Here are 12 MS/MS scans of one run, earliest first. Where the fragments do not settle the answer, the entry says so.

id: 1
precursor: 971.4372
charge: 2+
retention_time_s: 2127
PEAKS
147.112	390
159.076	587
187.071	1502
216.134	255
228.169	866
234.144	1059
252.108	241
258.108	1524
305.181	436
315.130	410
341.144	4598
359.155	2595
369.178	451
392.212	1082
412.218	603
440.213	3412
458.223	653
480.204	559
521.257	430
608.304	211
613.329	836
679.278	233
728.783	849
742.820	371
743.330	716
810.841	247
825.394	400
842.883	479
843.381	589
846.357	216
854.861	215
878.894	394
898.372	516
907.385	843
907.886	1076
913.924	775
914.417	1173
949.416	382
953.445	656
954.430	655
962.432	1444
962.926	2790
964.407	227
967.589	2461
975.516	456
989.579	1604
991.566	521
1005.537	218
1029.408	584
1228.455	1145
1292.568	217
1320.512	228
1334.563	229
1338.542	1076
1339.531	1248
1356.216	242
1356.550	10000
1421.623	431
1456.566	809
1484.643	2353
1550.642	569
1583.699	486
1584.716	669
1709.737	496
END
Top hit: DAATVKPTENNEEESASK + a sodium ion in place of a proton (+21.982 Da) (site open)
Confidence in the match: 0.90
Peak assignments:
* 1356.550 = y12
* 341.144 = b4-H2O
* 440.213 = b5-H2O
* 962.926 = parent-NH3++
* 359.155 = b4
* 1484.643 = y13
* 258.108 = b3
* 187.071 = b2
* 962.432 = parent-H2O++
* 1339.531 = y12-NH3
* 914.417 = y17++ 13C
* 392.212 = y4
* 1338.542 = y12-H2O
* 234.144 = y2
* 228.169 = internal VK
* 913.924 = y17++
* 1584.716 = y14 13C
* 458.223 = b5
* 843.381 = y15++ 13C
* 159.076 = a2
* 1029.408 = y9
* 1550.642 = b14
* 898.372 = b17++
* 1583.699 = y14
* 842.883 = y15++
* 305.181 = y3
* 1421.623 = b13
* 521.257 = y5
* 147.112 = y1
* 742.820 = y13++
* 216.134 = y2-H2O
* 810.841 = b15-NH3++
* 1292.568 = b12
* 846.357 = b16-NH3++
* 854.861 = b16++

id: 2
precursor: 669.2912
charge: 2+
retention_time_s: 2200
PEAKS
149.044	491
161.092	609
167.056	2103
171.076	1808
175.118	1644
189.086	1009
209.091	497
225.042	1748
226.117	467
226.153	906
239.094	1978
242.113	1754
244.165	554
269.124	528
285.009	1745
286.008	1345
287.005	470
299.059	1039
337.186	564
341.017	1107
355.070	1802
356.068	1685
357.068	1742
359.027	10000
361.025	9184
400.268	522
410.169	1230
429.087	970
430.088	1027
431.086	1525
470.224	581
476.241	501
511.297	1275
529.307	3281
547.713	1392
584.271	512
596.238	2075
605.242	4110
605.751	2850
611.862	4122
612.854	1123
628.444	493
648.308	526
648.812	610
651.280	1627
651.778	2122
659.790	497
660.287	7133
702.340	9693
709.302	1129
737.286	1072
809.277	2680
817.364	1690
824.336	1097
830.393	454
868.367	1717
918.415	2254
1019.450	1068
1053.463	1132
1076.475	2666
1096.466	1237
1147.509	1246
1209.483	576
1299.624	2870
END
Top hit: KPEDWDERPK, carrying a calcium ion in place of two protons (+37.947 Da) at an undetermined site
Confidence in the match: 0.90
Peak assignments:
* 660.287 = parent-H2O++
* 605.242 = y9++
* 529.307 = y4
* 809.277 = b6
* 596.238 = b9++
* 868.367 = y6
* 547.713 = b8++
* 511.297 = y4-H2O
* 226.153 = b2
* 470.224 = b4
* 1209.483 = y9
* 337.186 = b3-H2O
* 244.165 = y2
* 400.268 = y3

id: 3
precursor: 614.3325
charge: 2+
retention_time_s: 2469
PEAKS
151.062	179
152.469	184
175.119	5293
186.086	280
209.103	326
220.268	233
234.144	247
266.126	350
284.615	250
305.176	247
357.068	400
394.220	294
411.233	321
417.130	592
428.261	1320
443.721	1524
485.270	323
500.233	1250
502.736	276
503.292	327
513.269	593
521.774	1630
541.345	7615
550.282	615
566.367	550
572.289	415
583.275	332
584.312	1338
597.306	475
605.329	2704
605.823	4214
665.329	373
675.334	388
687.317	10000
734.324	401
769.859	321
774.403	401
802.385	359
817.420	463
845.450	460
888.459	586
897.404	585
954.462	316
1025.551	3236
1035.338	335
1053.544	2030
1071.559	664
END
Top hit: KGHAVGDIPGVR, carrying a sodium ion in place of a proton (+21.982 Da) at an undetermined site
Confidence in the match: 0.90
Peak assignments:
* 687.317 = b7
* 541.345 = y5
* 175.119 = y1
* 605.823 = parent-NH3++
* 1025.551 = a11
* 605.329 = parent-H2O++
* 1053.544 = b11
* 521.774 = y10++
* 428.261 = y4
* 550.282 = y11++
* 888.459 = y9-NH3
* 817.420 = y8-NH3
* 266.126 = internal GHA
* 209.103 = internal HA
* 411.233 = y4-NH3
* 394.220 = b4

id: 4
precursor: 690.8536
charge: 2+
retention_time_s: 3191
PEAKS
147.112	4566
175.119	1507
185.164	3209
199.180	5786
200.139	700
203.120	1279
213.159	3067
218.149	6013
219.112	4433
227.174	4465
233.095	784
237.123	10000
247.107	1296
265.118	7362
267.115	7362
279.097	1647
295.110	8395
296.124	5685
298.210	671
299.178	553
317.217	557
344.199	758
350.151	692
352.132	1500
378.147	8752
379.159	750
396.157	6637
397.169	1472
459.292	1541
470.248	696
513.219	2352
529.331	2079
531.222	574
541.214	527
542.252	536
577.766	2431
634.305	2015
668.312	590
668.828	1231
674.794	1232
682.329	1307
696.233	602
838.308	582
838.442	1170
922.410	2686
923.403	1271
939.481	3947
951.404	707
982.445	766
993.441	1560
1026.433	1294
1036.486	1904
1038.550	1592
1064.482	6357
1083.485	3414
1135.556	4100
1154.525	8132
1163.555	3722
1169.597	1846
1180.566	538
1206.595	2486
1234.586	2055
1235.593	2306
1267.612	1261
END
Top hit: LLATEQEDAAVAK plus a sodium ion in place of a proton (+21.982 Da), site not determined
Confidence in the match: 0.90
Peak assignments:
* 1154.525 = y11
* 1064.482 = b10
* 218.149 = y2
* 199.180 = a2
* 147.112 = y1
* 227.174 = b2
* 1135.556 = a11
* 1163.555 = b11
* 1083.485 = y10
* 922.410 = b8
* 1206.595 = a12
* 577.766 = y11++
* 1235.593 = b12 13C
* 1234.586 = b12
* 634.305 = y12++
* 1036.486 = a10
* 993.441 = b9
* 459.292 = y5
* 682.329 = parent-NH3++
* 1267.612 = y12
* 982.445 = y9
* 200.139 = y2-H2O
* 298.210 = b3
* 317.217 = y3
* 542.252 = y10++

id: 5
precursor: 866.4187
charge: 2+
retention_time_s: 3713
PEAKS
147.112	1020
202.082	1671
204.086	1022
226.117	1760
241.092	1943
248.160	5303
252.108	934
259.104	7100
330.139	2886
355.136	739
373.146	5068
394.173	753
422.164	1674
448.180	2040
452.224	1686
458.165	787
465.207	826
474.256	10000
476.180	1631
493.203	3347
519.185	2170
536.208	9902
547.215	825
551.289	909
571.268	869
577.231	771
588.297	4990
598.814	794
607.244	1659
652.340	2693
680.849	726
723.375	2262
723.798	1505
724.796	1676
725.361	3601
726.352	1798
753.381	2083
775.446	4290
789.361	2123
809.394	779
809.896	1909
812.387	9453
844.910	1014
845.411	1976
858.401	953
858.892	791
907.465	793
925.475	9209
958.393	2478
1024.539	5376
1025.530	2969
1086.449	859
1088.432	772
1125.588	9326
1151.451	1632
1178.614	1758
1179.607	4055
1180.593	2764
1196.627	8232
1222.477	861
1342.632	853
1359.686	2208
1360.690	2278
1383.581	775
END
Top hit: (+43.01)-ASGNYATVISHNPETK
Confidence in the match: 0.90
Calculated mass: 1730.8224 Da
Matched intensity: 67%
Bond coverage: 14 of 15
Peak assignments:
* 474.256 = y4
* 536.208 = b5
* 812.387 = y7
* 1125.588 = y10
* 925.475 = y8
* 1196.627 = y11
* 259.104 = b3
* 1024.539 = y9
* 248.160 = y2
* 373.146 = b4
* 588.297 = y5
* 1179.607 = y11-NH3
* 725.361 = y6
* 1360.690 = y12 13C
* 1359.686 = y12
* 519.185 = b5-NH3
* 241.092 = b3-H2O
* 1178.614 = y11-H2O
* 452.224 = internal ISHN
* 422.164 = internal SGNY
* 202.082 = b2
* 607.244 = b6
* 147.112 = y1
* 252.108 = internal HN
* 571.268 = y5-NH3
* 598.814 = y11++
* 907.465 = y8-H2O
* 809.394 = y15++
* 355.136 = b4-H2O

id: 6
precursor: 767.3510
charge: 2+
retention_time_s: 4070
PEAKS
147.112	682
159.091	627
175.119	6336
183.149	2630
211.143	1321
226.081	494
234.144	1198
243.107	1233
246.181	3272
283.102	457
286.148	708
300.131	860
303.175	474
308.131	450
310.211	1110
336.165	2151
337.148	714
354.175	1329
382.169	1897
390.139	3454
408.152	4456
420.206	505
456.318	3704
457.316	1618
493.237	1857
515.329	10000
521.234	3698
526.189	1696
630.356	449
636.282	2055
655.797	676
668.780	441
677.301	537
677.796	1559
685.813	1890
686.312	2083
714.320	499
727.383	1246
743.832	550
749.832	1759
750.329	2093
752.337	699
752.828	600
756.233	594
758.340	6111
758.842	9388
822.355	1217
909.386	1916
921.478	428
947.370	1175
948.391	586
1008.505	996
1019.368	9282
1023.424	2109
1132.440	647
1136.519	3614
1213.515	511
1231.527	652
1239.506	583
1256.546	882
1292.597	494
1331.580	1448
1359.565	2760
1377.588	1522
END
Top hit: YPGGESYQDLVQR with a sodium ion in place of a proton (+21.982 Da) (unlocalised)
Confidence in the match: 0.90
Peak assignments:
* 515.329 = y4
* 758.842 = parent-NH3++
* 1019.368 = b9
* 175.119 = y1
* 758.340 = parent-H2O++
* 1359.565 = b12
* 686.312 = y12++ 13C
* 685.813 = y12++
* 526.189 = b5
* 1331.580 = a12
* 1008.505 = y8
* 1256.546 = y11-NH3
* 300.131 = b3-H2O
* 286.148 = y2-NH3
* 1231.527 = b11
* 1132.440 = b10
* 677.301 = y12-NH3++
* 1213.515 = b11-H2O
* 303.175 = y2
* 630.356 = y5
* 921.478 = y7

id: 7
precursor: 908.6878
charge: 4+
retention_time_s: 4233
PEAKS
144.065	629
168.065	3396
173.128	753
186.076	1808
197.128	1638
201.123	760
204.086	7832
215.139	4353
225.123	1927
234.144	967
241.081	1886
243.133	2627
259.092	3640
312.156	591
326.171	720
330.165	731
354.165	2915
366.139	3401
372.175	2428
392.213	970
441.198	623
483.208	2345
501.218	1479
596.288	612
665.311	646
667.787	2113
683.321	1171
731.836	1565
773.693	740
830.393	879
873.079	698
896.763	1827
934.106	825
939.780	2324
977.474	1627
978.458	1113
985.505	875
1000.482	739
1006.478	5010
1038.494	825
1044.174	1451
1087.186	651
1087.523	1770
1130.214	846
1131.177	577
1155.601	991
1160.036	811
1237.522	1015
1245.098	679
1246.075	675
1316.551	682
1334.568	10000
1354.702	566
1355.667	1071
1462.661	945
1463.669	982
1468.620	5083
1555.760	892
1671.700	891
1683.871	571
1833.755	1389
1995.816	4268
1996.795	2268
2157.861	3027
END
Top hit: ELEELSLEAQGIGADRDAATVKPTENNEEESASK picked at isotope +1
Confidence in the match: 0.90
Calculated mass: 3629.7180 Da
Matched intensity: 58%
Bond coverage: 16 of 33
Peak assignments:
* 1334.568 = y12
* 1006.478 = y29+++
* 215.139 = a2
* 259.092 = internal EE
* 354.165 = b3-H2O
* 243.133 = b2
* 372.175 = b3
* 483.208 = b4-H2O
* 939.780 = y27+++
* 667.787 = y12++
* 225.123 = b2-H2O
* 241.081 = internal EE-H2O
* 896.763 = y26+++
* 1087.523 = y31+++ 13C
* 977.474 = y28+++
* 731.836 = y13++
* 501.218 = b4
* 1044.174 = y30+++
* 683.321 = b6-H2O
* 1237.522 = y11
* 1463.669 = y13 13C
* 392.213 = y4
* 234.144 = y2
* 1462.661 = y13
* 830.393 = y24+++
* 1038.494 = y19++
* 1160.036 = y22++
* 201.123 = internal LS
* 173.128 = internal LS-CO
* 773.693 = y22+++
* 330.165 = internal ELS
* 873.079 = y25+++
* 1316.551 = y12-H2O
* 1245.098 = y24++
* 1087.186 = y31+++
* 596.288 = b5-H2O
* 312.156 = internal ELS-H2O

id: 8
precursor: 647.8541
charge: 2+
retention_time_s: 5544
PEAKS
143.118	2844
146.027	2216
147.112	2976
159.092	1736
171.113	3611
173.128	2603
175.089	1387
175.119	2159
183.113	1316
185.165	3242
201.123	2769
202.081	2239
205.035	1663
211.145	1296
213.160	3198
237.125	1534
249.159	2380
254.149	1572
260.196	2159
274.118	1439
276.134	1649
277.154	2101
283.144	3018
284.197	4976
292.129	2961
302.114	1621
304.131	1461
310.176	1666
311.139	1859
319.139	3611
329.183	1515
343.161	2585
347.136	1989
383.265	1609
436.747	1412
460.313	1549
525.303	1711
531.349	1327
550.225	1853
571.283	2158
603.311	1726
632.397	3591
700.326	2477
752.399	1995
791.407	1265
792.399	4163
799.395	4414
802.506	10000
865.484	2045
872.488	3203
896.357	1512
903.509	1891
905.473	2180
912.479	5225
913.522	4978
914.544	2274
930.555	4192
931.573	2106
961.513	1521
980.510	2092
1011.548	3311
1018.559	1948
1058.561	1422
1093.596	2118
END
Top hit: (+43.01)-GTYQGLTATVLK
Confidence in the match: 0.85
Calculated mass: 1293.6929 Da
Matched intensity: 20%
Bond coverage: 9 of 11
Peak assignments:
* 802.506 = y8
* 930.555 = y9
* 632.397 = y6
* 147.112 = y1
* 202.081 = b2
* 260.196 = y2
* 347.136 = b3-H2O
* 550.225 = b5
* 460.313 = y4
* 531.349 = y5

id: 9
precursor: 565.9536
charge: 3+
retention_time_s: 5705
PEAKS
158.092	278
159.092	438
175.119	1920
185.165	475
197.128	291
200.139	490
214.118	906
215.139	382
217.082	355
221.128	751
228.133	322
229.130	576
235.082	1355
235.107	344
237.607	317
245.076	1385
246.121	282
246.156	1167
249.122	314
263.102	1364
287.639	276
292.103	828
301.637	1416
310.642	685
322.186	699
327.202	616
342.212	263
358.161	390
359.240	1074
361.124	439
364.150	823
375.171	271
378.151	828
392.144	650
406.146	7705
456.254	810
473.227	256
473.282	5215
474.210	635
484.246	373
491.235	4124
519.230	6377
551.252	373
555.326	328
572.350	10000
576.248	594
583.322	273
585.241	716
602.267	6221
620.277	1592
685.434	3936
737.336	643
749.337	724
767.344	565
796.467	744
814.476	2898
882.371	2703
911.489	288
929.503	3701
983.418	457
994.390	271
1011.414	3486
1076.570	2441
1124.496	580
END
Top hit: HN(-17.03)GNITFDEIVNIAR
Confidence in the match: 0.70
Other contenders: HNGN(-17.03)ITFDEIVNIAR, 0.05
The doubt is over which residue is modified.
Peak assignments (top candidate):
* 572.350 = y5
* 406.146 = b4
* 519.230 = b5
* 602.267 = b6-H2O
* 473.282 = y4
* 491.235 = a5
* 685.434 = y6
* 929.503 = y8
* 1011.414 = b9
* 814.476 = y7
* 882.371 = b8
* 1076.570 = y9
* 175.119 = y1
* 620.277 = b6
* 301.637 = b6-H2O++
* 245.076 = internal DE
* 263.102 = internal FD
* 235.082 = b2
* 246.156 = y2
* 359.240 = y3
* 214.118 = internal VN
* 292.103 = b3
* 378.151 = a4
* 364.150 = internal TFD
* 456.254 = y4-NH3
* 221.128 = internal TF-CO
* 796.467 = y7-H2O
* 749.337 = b7-H2O
* 310.642 = b6++
* 392.144 = internal FDE
* 327.202 = internal IVN
* 1124.496 = b10
* 229.130 = y2-NH3
* 767.344 = b7
* 200.139 = internal NI-CO
* 983.418 = a9
* 358.161 = internal DEI
* 215.139 = internal IT
* 217.082 = internal DE-CO
* 235.107 = internal FD-CO
* 555.326 = y5-NH3
* 228.133 = internal NI
* 249.122 = internal TF
* 197.128 = internal IT-H2O
* 911.489 = y8-H2O
* 158.092 = y1-NH3
* 994.390 = b9-NH3
* 375.171 = b7-H2O++
* 342.212 = y3-NH3

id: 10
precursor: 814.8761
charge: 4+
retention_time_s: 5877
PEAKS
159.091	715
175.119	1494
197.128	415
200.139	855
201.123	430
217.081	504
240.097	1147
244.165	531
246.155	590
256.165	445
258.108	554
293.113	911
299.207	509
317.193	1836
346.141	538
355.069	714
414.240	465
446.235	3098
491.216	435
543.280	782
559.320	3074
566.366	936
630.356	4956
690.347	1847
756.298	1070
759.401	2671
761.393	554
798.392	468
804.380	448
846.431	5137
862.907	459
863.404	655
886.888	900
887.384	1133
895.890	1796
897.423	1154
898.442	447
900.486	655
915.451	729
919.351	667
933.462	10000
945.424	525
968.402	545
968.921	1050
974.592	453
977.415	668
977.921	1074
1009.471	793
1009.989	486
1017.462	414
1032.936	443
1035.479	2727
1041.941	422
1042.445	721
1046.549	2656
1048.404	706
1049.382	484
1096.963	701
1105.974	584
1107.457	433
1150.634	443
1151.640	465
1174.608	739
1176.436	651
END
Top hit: AKVDEFPLC(+31.99)GHMVSDEYEQLSSEALEAAR
Confidence in the match: 0.80
Other contenders: AKVDEFPLCGHM(+31.99)VSDEYEQLSSEALEAAR, 0.05
The doubt is over which residue is modified.
Peak assignments (top candidate):
* 933.462 = y9
* 846.431 = y8
* 630.356 = y6
* 446.235 = y4
* 559.320 = y5
* 1035.479 = b9
* 759.401 = y7
* 1046.549 = y10
* 690.347 = b6
* 317.193 = y3
* 895.890 = b16++
* 175.119 = y1
* 240.097 = internal EQ-H2O
* 887.384 = b16-NH3++
* 977.921 = b17++ 13C
* 293.113 = internal EY
* 886.888 = b16-H2O++
* 200.139 = b2
* 543.280 = b5
* 1174.608 = y11
* 915.451 = y9-H2O
* 1042.445 = b18++ 13C
* 1096.963 = b19-H2O++
* 977.415 = b17++
* 900.486 = b8
* 246.155 = y2
* 1105.974 = b19++
* 258.108 = internal EQ
* 346.141 = internal PLC(+31.99)
* 299.207 = b3
* 217.081 = internal SE
* 414.240 = b4
* 1032.936 = b18-H2O++
* 491.216 = internal VDEF
* 201.123 = internal LS
* 1041.941 = b18++
* 1017.462 = b9-H2O

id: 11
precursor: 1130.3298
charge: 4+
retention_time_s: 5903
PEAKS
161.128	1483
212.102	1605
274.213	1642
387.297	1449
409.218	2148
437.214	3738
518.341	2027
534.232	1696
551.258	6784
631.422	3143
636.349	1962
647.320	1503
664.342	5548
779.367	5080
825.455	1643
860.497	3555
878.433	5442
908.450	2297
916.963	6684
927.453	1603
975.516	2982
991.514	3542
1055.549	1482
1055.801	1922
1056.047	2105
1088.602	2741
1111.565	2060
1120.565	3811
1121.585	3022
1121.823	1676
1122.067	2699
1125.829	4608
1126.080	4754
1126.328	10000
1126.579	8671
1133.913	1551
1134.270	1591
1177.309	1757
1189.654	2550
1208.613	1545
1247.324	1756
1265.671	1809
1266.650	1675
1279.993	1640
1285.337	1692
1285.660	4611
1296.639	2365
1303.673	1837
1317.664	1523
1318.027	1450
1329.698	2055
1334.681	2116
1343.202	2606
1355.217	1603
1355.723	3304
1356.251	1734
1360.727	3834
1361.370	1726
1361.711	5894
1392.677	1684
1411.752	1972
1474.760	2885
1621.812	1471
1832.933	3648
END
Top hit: LGEHNIDVLEGNEQFINAAKIITHPNFNGNTLDNDIMLIK(+43.01)
Confidence in the match: 0.15
Other contenders: LGEHNIDVLEGNEQFINAAK(+43.01)IITHPNFNGNTLDNDIMLIK, 0.10
The doubt is over which residue is modified.
Peak assignments (top candidate):
* 1126.328 = parent-NH3++++ 13C
* 1126.579 = parent-NH3++++ 13C2
* 551.258 = b5
* 1361.711 = y36+++ 13C
* 664.342 = b6
* 878.433 = b8
* 779.367 = b7
* 1126.080 = parent-NH3++++
* 1285.660 = y34+++
* 1125.829 = parent-H2O++++
* 1120.565 = b10
* 437.214 = b4
* 991.514 = b9
* 1355.723 = y24++
* 409.218 = a4
* 636.349 = a6
* 1247.324 = y33+++
* 1361.370 = y36+++
* 534.232 = b5-NH3
* 647.320 = b6-NH3

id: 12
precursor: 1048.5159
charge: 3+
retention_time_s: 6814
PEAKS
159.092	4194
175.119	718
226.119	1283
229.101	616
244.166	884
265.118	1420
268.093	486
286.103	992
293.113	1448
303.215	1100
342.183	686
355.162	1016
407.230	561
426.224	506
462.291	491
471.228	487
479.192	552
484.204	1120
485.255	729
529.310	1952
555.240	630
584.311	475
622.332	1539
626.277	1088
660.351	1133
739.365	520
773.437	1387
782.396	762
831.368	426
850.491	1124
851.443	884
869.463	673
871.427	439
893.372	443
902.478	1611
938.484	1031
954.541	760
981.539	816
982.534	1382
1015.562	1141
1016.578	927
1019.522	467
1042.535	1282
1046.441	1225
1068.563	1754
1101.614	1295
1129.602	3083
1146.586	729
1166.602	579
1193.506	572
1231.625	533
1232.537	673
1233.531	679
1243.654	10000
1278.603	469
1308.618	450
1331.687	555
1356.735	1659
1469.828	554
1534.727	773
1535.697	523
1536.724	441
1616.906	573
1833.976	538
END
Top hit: YEWPQEEAAGFTDFLLPMLELMPEKR picked at isotope +3
Confidence in the match: 0.99
Calculated mass: 3139.5035 Da
Matched intensity: 55%
Bond coverage: 13 of 25
Peak assignments:
* 1243.654 = y10
* 159.092 = Imm-W
* 529.310 = y4
* 1356.735 = y11
* 902.478 = y7
* 622.332 = y10++
* 293.113 = b2
* 265.118 = a2
* 773.437 = y6
* 226.119 = internal PQ
* 1015.562 = y8
* 660.351 = y5
* 484.204 = internal PQEE
* 303.215 = y2
* 626.277 = internal PQEEAA
* 355.162 = internal PQE
* 175.119 = y1
* 342.183 = internal LPM
* 555.240 = internal PQEEA
* 229.101 = internal PM
* 1616.906 = y13
* 1469.828 = y12
* 479.192 = b3
* 471.228 = internal PMLE
* 584.311 = internal PMLEL

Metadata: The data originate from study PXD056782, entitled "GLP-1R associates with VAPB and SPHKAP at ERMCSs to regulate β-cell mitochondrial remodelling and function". Species of origin: Rattus norvegicus. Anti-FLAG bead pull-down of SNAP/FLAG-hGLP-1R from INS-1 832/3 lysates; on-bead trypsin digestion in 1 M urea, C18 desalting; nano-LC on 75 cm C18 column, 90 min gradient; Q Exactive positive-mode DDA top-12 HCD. Proteolytic enzyme: trypsin. The spectra come from Q Exactive, and fragmentation was by HCD.